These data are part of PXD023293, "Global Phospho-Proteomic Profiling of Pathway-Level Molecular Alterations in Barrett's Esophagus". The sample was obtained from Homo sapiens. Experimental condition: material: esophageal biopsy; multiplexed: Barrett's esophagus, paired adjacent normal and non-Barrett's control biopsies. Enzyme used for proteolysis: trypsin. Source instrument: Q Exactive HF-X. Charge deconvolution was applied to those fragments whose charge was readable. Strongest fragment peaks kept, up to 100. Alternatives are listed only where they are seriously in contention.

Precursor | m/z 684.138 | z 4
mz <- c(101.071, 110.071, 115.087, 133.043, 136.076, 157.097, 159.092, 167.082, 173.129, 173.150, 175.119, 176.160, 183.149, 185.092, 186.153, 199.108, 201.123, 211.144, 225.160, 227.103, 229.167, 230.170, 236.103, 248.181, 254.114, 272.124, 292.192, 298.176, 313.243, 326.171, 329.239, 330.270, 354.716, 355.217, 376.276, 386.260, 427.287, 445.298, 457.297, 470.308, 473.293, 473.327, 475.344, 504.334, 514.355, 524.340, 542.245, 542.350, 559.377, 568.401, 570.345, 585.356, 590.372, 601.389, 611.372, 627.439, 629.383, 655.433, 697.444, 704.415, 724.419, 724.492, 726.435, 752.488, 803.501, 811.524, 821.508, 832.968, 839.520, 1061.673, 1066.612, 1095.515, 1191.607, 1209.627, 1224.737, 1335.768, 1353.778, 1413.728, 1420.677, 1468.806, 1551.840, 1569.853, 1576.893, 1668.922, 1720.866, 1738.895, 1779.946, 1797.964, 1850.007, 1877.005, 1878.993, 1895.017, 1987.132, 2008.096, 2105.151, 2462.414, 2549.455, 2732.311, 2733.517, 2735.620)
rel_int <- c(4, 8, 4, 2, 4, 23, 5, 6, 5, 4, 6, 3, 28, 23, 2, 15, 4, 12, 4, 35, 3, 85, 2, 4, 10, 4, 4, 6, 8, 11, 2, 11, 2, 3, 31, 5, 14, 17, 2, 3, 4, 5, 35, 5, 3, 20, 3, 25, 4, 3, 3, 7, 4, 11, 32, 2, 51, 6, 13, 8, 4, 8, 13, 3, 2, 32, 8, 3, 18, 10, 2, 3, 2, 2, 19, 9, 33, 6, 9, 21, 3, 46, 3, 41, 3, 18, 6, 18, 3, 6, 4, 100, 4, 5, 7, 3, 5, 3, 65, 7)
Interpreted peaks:
- 376.276: y1+
- 475.344: y2+
- 590.372: y3+
- 704.415: y4+
- 1061.673: y5+
- 1224.737: y6+
- 1353.778: y7+
- 1468.806: y8+
- 1569.853: y9+
- 1668.922: y10+
- 1797.964: y11+
- 1895.017: y12+
- 2008.096: y13+
- 2105.151: y14+
- 2462.414: y15+
- 2549.455: y16+
- 185.092: b2+
- 272.124: b3+
- 629.383: b4+
- 726.435: b5+
- 839.520: b6+
- 1335.768: y7-H2O+
- 1551.840: y9-H2O+
- 1779.946: y11-H2O+
- 1877.005: y12-H2O+
- 167.082: b2-H2O+
- 254.114: b3-H2O+
- 611.372: b4-H2O+
- 354.716: b5-H2O++
- 821.508: b6-H2O+
- 157.097: a2+
- 601.389: a4+
- 811.524: a6+
- 2733.517: p+
- 173.129: VT-CO internal
- 183.149: PL-CO internal
- 199.108: PE-CO internal
- 201.123: VT internal
- 211.144: PL internal
- 227.103: PE internal
- 326.171: PEV internal
- 427.287: SK[TMT6plex]-H2O internal
- 445.298: SK[TMT6plex] internal
- 524.340: PSK[TMT6plex]-H2O internal
- 542.245: PEVTD internal
- 542.350: PSK[TMT6plex] internal
- 568.401: K[TMT6plex]PL internal
- 655.433: SK[TMT6plex]PL internal
- 752.488: PSK[TMT6plex]PL internal
- 136.076: imm. Y
- 230.170: tag ion
Best match: SPSK[TMT6plex]PLPEVTDEYK[TMT6plex]NDVK[TMT6plex]
Conf.: 99%
Explained intensity: 82%
Bonds covered: 16 of 17
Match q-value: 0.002
Protein: Lupus La protein (SSB, P05455)
Protein's organism: Homo sapiens
Observed mass: 2732.523 Da